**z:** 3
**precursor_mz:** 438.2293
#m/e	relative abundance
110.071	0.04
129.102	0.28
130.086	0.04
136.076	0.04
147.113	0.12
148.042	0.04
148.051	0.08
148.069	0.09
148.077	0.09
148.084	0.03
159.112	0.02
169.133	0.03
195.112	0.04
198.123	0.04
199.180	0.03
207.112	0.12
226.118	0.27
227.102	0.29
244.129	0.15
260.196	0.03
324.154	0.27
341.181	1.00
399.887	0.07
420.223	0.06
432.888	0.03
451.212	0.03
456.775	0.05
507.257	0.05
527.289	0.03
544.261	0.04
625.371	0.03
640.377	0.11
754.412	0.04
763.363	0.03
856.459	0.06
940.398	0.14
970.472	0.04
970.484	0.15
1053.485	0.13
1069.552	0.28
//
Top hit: N[+0.9840]KVSEEHDILK (0.80)
Peak assignments: imm H 110.071 | y(1)-H2O 129.102 | y(1)-NH3 130.086 | y(1) 147.113 | b(2)-H2O 226.118 | b(2)-NH3 227.102 | b(2) 244.129 | y(2) 260.196 | y(10)+++ 399.887 | y(5) 625.371 | y(6) 754.412 | b(8) 940.398 | y(8) 970.484 | b(9) 1053.485 | y(9) 1069.552

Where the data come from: The sample was obtained from Mus musculus. Proteins were cut into peptides with trypsin. Acquisition instrument: Orbitrap Fusion Lumos. Fragment peaks have been charge-reduced to 1+ wherever their charge could be determined.